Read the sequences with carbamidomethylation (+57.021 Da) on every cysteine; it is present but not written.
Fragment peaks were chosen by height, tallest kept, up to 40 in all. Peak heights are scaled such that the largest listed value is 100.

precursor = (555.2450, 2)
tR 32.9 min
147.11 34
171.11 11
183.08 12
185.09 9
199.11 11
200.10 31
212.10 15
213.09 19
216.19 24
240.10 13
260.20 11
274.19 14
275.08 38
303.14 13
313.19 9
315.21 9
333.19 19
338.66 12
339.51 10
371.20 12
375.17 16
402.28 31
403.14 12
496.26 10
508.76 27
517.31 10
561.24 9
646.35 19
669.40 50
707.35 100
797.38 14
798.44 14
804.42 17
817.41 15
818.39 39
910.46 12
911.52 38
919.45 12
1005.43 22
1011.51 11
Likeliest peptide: NCQPNYWK (0.99)
Elemental formula: C49H68N14O14S
Error: -0.5 ppm
Share of listed intensity explained: 34%
Bonds covered: 5 of 7
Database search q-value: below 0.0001
Protein match: N(4)-(Beta-N-acetylglucosaminyl)-L-asparaginase (AGA, F1MGY9)
Location: 162-169
Order not shown by the fragments: N1-C2, P4-N5
Peak assignments: y(1) = 147.11, b(2) = 275.08, y(2) = 333.19, internal PNY = 375.17, b(3) = 403.14, y(3) = 496.26, internal PNYW = 561.24, y(5) = 707.35, y(6)-NH3 = 818.39
Probably co-isolated: AQLEPVASPAK (2+, m/z 555.81): b(2) = 200.10, b(3) = 313.19, y(7) = 669.40, y(8) = 798.44, y(9) = 911.52

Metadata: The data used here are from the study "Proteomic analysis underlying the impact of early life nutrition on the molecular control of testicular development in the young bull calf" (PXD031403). The sample analysed here came from Bos taurus. Experimental condition: material: testes parenchyma. The proteins had been digested by trypsin. Instrument: Q Exactive (fragmentation by HCD).